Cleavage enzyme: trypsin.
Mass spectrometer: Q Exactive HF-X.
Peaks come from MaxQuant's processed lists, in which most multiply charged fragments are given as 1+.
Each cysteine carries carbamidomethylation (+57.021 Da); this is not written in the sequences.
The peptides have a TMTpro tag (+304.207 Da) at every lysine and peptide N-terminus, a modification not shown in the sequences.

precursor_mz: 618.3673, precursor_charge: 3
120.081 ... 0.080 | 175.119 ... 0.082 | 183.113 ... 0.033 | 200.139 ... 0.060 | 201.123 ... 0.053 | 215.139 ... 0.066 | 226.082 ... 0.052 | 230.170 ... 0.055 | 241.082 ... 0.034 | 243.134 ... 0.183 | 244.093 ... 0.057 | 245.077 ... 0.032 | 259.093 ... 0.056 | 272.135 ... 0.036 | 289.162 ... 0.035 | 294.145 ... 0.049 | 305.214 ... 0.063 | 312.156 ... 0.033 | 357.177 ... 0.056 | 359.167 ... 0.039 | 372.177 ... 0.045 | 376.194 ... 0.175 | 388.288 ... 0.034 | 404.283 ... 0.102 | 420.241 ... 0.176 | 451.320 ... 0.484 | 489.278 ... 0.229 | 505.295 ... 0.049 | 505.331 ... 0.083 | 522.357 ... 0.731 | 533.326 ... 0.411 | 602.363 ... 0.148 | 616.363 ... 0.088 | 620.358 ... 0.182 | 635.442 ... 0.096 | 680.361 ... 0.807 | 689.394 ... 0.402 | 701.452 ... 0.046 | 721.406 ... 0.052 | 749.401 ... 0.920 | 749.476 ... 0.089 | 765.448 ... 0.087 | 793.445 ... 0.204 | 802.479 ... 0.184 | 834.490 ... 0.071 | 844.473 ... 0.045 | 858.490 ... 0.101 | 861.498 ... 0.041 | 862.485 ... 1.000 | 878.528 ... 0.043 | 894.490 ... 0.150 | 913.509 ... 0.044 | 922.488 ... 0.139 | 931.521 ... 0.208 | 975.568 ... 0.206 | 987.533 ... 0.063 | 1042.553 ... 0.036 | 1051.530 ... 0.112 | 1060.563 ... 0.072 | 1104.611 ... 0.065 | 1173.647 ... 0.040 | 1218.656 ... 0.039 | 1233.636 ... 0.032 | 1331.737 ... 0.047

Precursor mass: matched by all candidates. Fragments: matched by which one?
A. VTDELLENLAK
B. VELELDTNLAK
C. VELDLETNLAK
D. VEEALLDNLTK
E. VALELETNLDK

A

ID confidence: 99%
Peak labels: 215.139 internal-EL-CO; 226.082 internal-EN-H2O; 243.134 internal-EL; 244.093 internal-EN; 245.077 internal-DE; 305.214 tag ion; 357.177 internal-LEN; 404.283 b(1); 451.320 y(1); 505.331 b(2); 522.357 y(2); 620.358 b(3); 635.442 y(3); 721.406 a(4); 749.401 b(4); 834.490 a(5); 844.473 b(5)-H2O; 861.498 y(5)-NH3; 862.485 b(5); 878.528 y(5); 975.568 b(6); 1104.611 b(7); 1218.656 b(8); 1331.737 b(9)